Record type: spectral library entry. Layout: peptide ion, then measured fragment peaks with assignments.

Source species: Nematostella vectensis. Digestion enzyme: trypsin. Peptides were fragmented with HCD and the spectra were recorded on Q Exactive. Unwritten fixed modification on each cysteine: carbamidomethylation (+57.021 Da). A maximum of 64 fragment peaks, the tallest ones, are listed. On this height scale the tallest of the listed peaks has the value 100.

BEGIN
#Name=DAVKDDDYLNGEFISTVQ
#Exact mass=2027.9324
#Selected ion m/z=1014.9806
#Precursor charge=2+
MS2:
mass=147.08;height=100.0 (y1)
mass=172.07;height=6.3
mass=173.13;height=6.3
mass=175.12;height=9.2
mass=183.15;height=7.3
mass=187.07;height=19.9 (b2)
mass=187.14;height=47.8
mass=197.13;height=8.2
mass=201.11;height=7.6
mass=201.12;height=16.7
mass=211.14;height=16.7
mass=215.14;height=42.3
mass=228.14;height=18.4 (y2-H2O)
mass=229.10;height=14.7
mass=229.16;height=27.7
mass=230.11;height=8.1
mass=233.17;height=18.6
mass=244.13;height=7.5
mass=244.17;height=7.6
mass=246.15;height=52.4 (y2)
mass=261.16;height=8.1
mass=270.15;height=23.2
mass=279.10;height=15.0
mass=298.18;height=66.0
mass=301.11;height=9.4 (internal NGE)
mass=310.21;height=6.8
mass=316.19;height=59.7
mass=327.21;height=7.2
mass=329.18;height=6.2 (y3-H2O)
mass=330.18;height=6.0
mass=376.15;height=40.7
mass=411.26;height=29.6
mass=434.23;height=19.3 (y4)
mass=448.18;height=6.2 (internal NGEF)
mass=458.23;height=14.9 (internal VKDD)
mass=526.20;height=7.0
mass=527.20;height=8.6
mass=545.21;height=7.8
mass=553.30;height=16.1
mass=621.33;height=20.4
mass=637.25;height=7.7
mass=640.29;height=21.0
mass=644.30;height=17.4 (b6)
mass=668.29;height=23.1 (b12++)
mass=741.83;height=16.9 (b13++)
mass=750.33;height=18.9
mass=759.32;height=8.6 (b7)
mass=784.91;height=7.0
mass=785.41;height=8.3
mass=801.40;height=20.4
mass=844.42;height=19.8
mass=910.44;height=8.0
mass=964.44;height=5.9
mass=969.54;height=9.7
mass=981.47;height=19.1
mass=1035.47;height=24.2 (b9)
mass=1149.51;height=20.0 (b10)
mass=1318.57;height=6.8 (b12-NH3)
mass=1335.57;height=49.8 (b12)
mass=1391.65;height=15.3
mass=1482.64;height=29.7 (b13)
mass=1595.72;height=9.1 (b14)
mass=1601.79;height=96.4
mass=1602.77;height=8.6
END
Assignment confidence: almost certain

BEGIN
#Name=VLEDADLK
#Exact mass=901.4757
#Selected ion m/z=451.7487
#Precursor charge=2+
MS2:
mass=65.14;height=14.5
mass=65.14;height=5.4
mass=65.14;height=5.2
mass=65.15;height=4.2
mass=70.07;height=10.5
mass=72.08;height=100.0 (Imm-V)
mass=72.09;height=1.9
mass=76.70;height=1.7
mass=84.08;height=8.1 (Imm-K-NH3)
mass=86.10;height=96.0 (Imm-L/I)
mass=97.72;height=2.0
mass=102.06;height=1.7 (Imm-E)
mass=104.05;height=1.7
mass=110.07;height=9.9
mass=120.08;height=1.8
mass=129.10;height=50.4 (y1-H2O)
mass=129.11;height=1.9
mass=136.08;height=26.1
mass=147.11;height=14.5 (y1)
mass=157.10;height=5.6
mass=165.06;height=15.0
mass=169.13;height=9.8
mass=173.09;height=1.7
mass=173.13;height=2.0
mass=175.12;height=2.6
mass=182.08;height=28.6
mass=183.15;height=5.7
mass=185.17;height=68.8 (a2)
mass=187.15;height=5.2
mass=201.12;height=2.1
mass=211.14;height=6.0
mass=213.16;height=19.5 (b2)
mass=215.14;height=4.5 (internal LE-CO)
mass=217.14;height=9.5
mass=239.11;height=9.8
mass=243.14;height=2.8 (internal LE)
mass=244.17;height=11.5
mass=245.13;height=1.8
mass=251.10;height=2.3
mass=260.20;height=25.5 (y2)
mass=262.07;height=1.8
mass=297.11;height=5.4
mass=302.10;height=2.7 (internal DAD)
mass=326.17;height=2.7
mass=367.21;height=6.2
mass=375.23;height=2.7 (y3)
mass=377.19;height=2.2
mass=395.20;height=5.9
mass=413.13;height=5.5
mass=431.14;height=6.6 (internal EDAD)
mass=446.26;height=7.9 (y4)
mass=507.25;height=7.3
mass=544.23;height=5.2
mass=561.29;height=9.3 (y5)
mass=564.28;height=5.7
mass=658.39;height=4.6
mass=659.39;height=5.5
mass=672.33;height=7.7 (y6-H2O)
mass=690.33;height=43.5 (y6)
mass=720.37;height=8.0
mass=745.35;height=1.8
mass=789.42;height=1.7
mass=803.42;height=16.7 (y7)
mass=804.41;height=3.9
END
Assignment confidence: almost certain

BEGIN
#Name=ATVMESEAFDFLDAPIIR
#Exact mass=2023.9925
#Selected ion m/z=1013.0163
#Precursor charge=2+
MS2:
mass=155.08;height=23.4 (b2-H2O)
mass=157.14;height=17.5
mass=159.09;height=48.1
mass=171.11;height=13.7
mass=173.13;height=17.6 (internal TV-CO)
mass=175.12;height=96.4 (y1)
mass=185.13;height=25.2
mass=185.17;height=15.4
mass=187.14;height=20.4
mass=201.12;height=60.9 (internal TV)
mass=211.14;height=19.6 (internal PI)
mass=215.14;height=54.4
mass=216.10;height=19.8
mass=218.28;height=22.7
mass=229.12;height=65.3 (internal LD)
mass=229.16;height=19.8
mass=240.14;height=18.7
mass=242.15;height=14.7
mass=243.14;height=24.8
mass=245.19;height=42.1
mass=246.07;height=17.0
mass=251.11;height=14.1
mass=254.15;height=91.9 (b3-H2O)
mass=261.09;height=14.8 (internal ME)
mass=268.17;height=15.6
mass=272.16;height=27.1 (b3)
mass=288.20;height=21.6 (y2)
mass=313.15;height=20.0
mass=313.19;height=26.5
mass=314.16;height=20.1
mass=330.17;height=51.7
mass=341.15;height=27.1
mass=359.16;height=47.6
mass=360.16;height=47.6 (internal VME)
mass=373.17;height=28.9
mass=465.21;height=14.3
mass=472.24;height=15.2
mass=473.24;height=23.2
mass=498.34;height=94.9 (y4)
mass=532.25;height=16.2 (b5)
mass=564.23;height=13.6
mass=569.38;height=100.0 (y5)
mass=581.23;height=16.8
mass=602.28;height=22.9
mass=629.85;height=60.4
mass=684.41;height=17.1 (y6)
mass=754.80;height=18.9
mass=789.43;height=13.6
mass=797.49;height=18.1 (y7)
mass=885.51;height=24.8
mass=887.52;height=27.4
mass=944.56;height=46.4 (y8)
mass=1004.00;height=18.2 (prec-H2O++)
mass=1033.58;height=18.5
mass=1059.58;height=78.3 (y9)
mass=1194.64;height=24.0
mass=1206.65;height=85.9 (y10)
mass=1258.67;height=53.2
mass=1277.70;height=80.0 (y11)
mass=1299.68;height=18.9
mass=1407.76;height=17.9
mass=1422.73;height=18.0
mass=1493.78;height=51.9 (y13)
mass=1622.81;height=25.3 (y14)
END
Assignment confidence: almost certain

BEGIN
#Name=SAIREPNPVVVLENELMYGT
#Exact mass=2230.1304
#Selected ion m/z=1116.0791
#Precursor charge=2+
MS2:
mass=159.08;height=22.8 (b2)
mass=159.09;height=24.9
mass=183.15;height=10.2
mass=201.12;height=7.9
mass=213.16;height=17.5 (internal VL)
mass=243.13;height=21.3 (internal LE)
mass=244.09;height=28.8 (internal EN)
mass=256.15;height=60.9
mass=267.12;height=30.3 (internal MY-CO)
mass=268.17;height=7.9
mass=284.14;height=57.6
mass=295.11;height=29.2 (internal MY)
mass=296.20;height=17.5 (internal PVV)
mass=303.15;height=35.0
mass=322.14;height=47.6 (y3-H2O)
mass=340.15;height=32.5 (y3)
mass=342.20;height=9.8 (internal VLE)
mass=352.13;height=7.8 (internal MYG)
mass=357.18;height=46.7 (internal LEN)
mass=371.17;height=19.1
mass=373.14;height=11.0 (internal ENE)
mass=424.20;height=10.5
mass=428.26;height=19.0 (b4)
mass=453.18;height=22.1 (y4-H2O)
mass=469.20;height=8.2
mass=471.19;height=9.2 (y4)
mass=486.22;height=29.7 (internal LENE)
mass=496.28;height=8.0
mass=525.25;height=24.8
mass=532.30;height=10.5 (b10++)
mass=543.26;height=19.3
mass=557.30;height=11.3 (b5)
mass=581.84;height=26.3 (b11++)
mass=585.35;height=12.8
mass=638.38;height=7.8 (b12++)
mass=730.35;height=9.2
mass=739.40;height=8.1
mass=768.41;height=49.4 (b7)
mass=824.44;height=93.7 (b15++)
mass=880.98;height=19.8 (b16++)
mass=881.47;height=26.4
mass=912.44;height=40.9
mass=936.53;height=9.7 (a9)
mass=964.53;height=53.4 (b9)
mass=984.54;height=18.0
mass=1011.51;height=26.7
mass=1035.59;height=22.5 (a10)
mass=1063.59;height=100.0 (b10)
mass=1073.60;height=8.0
mass=1099.59;height=28.3
mass=1134.67;height=19.7 (a11)
mass=1162.66;height=89.3 (b11)
mass=1275.76;height=44.3 (b12)
mass=1302.72;height=11.1
mass=1316.63;height=23.1
mass=1367.64;height=19.1
mass=1404.78;height=40.1 (b13)
mass=1446.18;height=20.5
mass=1447.18;height=24.6
mass=1647.87;height=22.1 (b15)
mass=1732.94;height=8.2
mass=1760.97;height=27.2 (b16)
mass=1892.00;height=11.4 (b17)
mass=1892.99;height=21.3 (b17 13C)
END
Assignment confidence: almost certain

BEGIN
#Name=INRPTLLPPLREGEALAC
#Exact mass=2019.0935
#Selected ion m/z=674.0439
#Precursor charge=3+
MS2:
mass=143.12;height=3.3
mass=147.11;height=3.9
mass=157.10;height=2.9
mass=158.09;height=2.6
mass=159.09;height=4.7
mass=162.02;height=20.0
mass=175.12;height=3.9
mass=179.05;height=100.0 (y1)
mass=181.05;height=2.6
mass=182.08;height=3.7
mass=186.09;height=2.4
mass=187.14;height=31.2 (internal TL-CO)
mass=199.18;height=2.3
mass=200.14;height=2.4 (a2)
mass=201.12;height=2.3
mass=212.14;height=5.9
mass=215.14;height=9.3 (internal TL)
mass=228.13;height=5.3 (b2)
mass=229.12;height=2.4
mass=240.13;height=4.5
mass=244.17;height=7.2
mass=250.09;height=42.2 (y2)
mass=263.14;height=2.8
mass=272.17;height=17.6
mass=282.18;height=3.1
mass=301.15;height=2.4
mass=329.18;height=2.9
mass=339.21;height=2.5 (b6-H2O++)
mass=341.22;height=2.3
mass=358.16;height=2.5
mass=359.18;height=4.5
mass=363.17;height=2.3 (y3)
mass=384.23;height=5.9 (b3)
mass=389.17;height=2.9
mass=390.76;height=2.9
mass=410.24;height=2.6
mass=459.27;height=3.8
mass=472.26;height=4.0
mass=606.81;height=9.0 (y11++)
mass=667.43;height=2.3 (a6)
mass=695.42;height=6.9 (b6)
mass=747.32;height=2.5
mass=780.52;height=4.9
mass=793.96;height=8.8 (b14++)
mass=805.40;height=2.4
mass=808.51;height=14.5 (b7)
mass=815.48;height=4.4
mass=829.48;height=20.4 (b15++)
mass=850.44;height=3.4
mass=872.02;height=23.4
mass=886.02;height=31.8 (b16++)
mass=907.54;height=19.6
mass=921.54;height=31.1 (b17++)
mass=949.48;height=5.4
mass=959.51;height=2.4
mass=963.52;height=2.5
mass=974.45;height=2.5
mass=994.46;height=4.0
mass=1034.57;height=2.5
mass=1106.01;height=2.4
mass=1115.54;height=4.3 (y10)
mass=1116.56;height=3.0
mass=1134.56;height=8.6
mass=1212.61;height=6.0 (y11)
END
Assignment confidence: almost certain

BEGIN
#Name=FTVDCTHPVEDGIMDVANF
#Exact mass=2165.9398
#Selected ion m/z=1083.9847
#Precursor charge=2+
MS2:
mass=166.09;height=14.5 (y1)
mass=169.13;height=13.4
mass=186.09;height=38.9
mass=187.11;height=14.3
mass=197.13;height=16.2
mass=199.11;height=12.8
mass=200.14;height=9.6
mass=201.12;height=15.1
mass=214.16;height=13.3
mass=215.10;height=15.6
mass=217.14;height=23.8
mass=221.13;height=17.5 (a2)
mass=227.10;height=13.4
mass=229.12;height=16.8
mass=231.11;height=14.6 (b2-H2O)
mass=242.15;height=20.4
mass=245.13;height=29.5
mass=246.08;height=16.4
mass=247.08;height=23.5
mass=249.12;height=20.0 (b2)
mass=263.10;height=26.7 (y2-NH3)
mass=280.13;height=42.9 (y2)
mass=286.14;height=21.9 (internal DGI)
mass=288.14;height=14.2
mass=298.14;height=18.2
mass=330.18;height=17.5 (b3-H2O)
mass=334.14;height=10.5 (y3-NH3)
mass=344.18;height=12.4
mass=346.14;height=17.5 (internal MDV)
mass=351.17;height=18.3 (y3)
mass=358.22;height=10.6
mass=371.19;height=12.9
mass=417.18;height=14.9 (internal DGIM)
mass=429.26;height=13.3
mass=453.23;height=14.0
mass=463.22;height=13.1 (b4)
mass=500.29;height=11.4
mass=722.33;height=23.5 (y13++)
mass=741.43;height=9.6
mass=843.35;height=9.4 (b7-H2O)
mass=857.37;height=10.2
mass=859.37;height=35.0 (b15++)
mass=860.36;height=17.0
mass=861.36;height=17.2 (b7)
mass=898.48;height=10.3
mass=971.52;height=14.4
mass=972.52;height=14.7
mass=1057.48;height=12.2 (b9)
mass=1156.65;height=9.7
mass=1186.52;height=13.4 (b10)
mass=1301.56;height=12.3 (b11)
mass=1354.64;height=13.9
mass=1358.57;height=18.6 (b12)
mass=1359.59;height=13.5
mass=1370.55;height=11.4
mass=1381.74;height=70.9
mass=1382.74;height=100.0
mass=1469.63;height=9.5
mass=1471.66;height=38.1 (b13)
mass=1602.71;height=14.0 (b14)
mass=1717.74;height=21.1
mass=1718.72;height=25.5
mass=1816.83;height=17.6
mass=1887.84;height=11.3 (b17)
END
Assignment confidence: almost certain